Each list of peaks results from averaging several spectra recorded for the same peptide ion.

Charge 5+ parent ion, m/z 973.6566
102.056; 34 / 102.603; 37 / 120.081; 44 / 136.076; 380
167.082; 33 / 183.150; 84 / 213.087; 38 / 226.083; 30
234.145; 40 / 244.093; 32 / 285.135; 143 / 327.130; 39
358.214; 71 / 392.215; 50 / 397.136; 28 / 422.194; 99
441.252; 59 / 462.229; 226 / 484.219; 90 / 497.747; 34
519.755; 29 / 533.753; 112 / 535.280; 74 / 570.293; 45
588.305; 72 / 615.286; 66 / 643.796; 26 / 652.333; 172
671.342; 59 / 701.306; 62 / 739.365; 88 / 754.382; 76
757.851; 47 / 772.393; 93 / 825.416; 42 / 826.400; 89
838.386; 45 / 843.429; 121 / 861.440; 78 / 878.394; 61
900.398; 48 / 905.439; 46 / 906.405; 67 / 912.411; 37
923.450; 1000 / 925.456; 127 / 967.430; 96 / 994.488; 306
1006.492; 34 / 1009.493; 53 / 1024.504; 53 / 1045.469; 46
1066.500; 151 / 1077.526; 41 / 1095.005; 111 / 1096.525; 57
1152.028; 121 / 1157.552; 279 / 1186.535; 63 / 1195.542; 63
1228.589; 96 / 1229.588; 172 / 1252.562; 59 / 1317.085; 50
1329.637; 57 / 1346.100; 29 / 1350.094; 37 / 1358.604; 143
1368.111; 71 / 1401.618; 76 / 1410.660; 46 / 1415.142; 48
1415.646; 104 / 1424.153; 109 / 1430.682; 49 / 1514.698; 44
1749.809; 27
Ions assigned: imm E = 102.06; imm F = 120.08; imm Y = 136.08; internal PD = 213.09; internal NE-H2O = 226.08; y2 = 234.15; internal NE = 244.09; b2 = 285.14; internal PLF = 358.21; y4 = 392.22; b3 = 422.19; y9 2+ = 462.23; b8 2+ = 484.22; y10 2+ = 497.75; b9 2+ = 533.75; b4 = 535.28; internal PLFTE = 588.31; b10 2+ = 615.29; b11 2+ = 643.80; y6 = 652.33; b12 2+ = 701.31; y7 = 739.37; b13 2+ = 757.85; y8 = 826.40; b7 = 838.39; b23 3+ = 878.39; y9-H2O = 905.44; y9 = 923.45; b8 = 967.43; y10 = 994.49; y19 2+ = 1009.49; b18 2+ = 1045.47; b9 = 1066.50; b19 2+ = 1095.01; b20 2+ = 1152.03; y11 = 1157.55; b21-H2O 2+ = 1186.54; b21 2+ = 1195.54; y12 = 1228.59; b22 2+ = 1252.56; b23 2+ = 1317.09; y13 = 1329.64; b24-H2O 2+ = 1358.60; b12 = 1401.62; b25-H2O 2+ = 1415.14; b25-NH3 2+ = 1415.65; b25 2+ = 1424.15; y14 = 1430.68; b13 = 1514.70
Candidates:
#1 FHHISTDEVYGDLPHPDEVNSNETLPLFTETTAYAPSSPYSASK, very high
Mods: none
Formula: C217H315N53O75
Share of listed intensity explained: 76%

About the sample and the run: Sample source (organism): Escherichia coli. Fragmentation technique: HCD.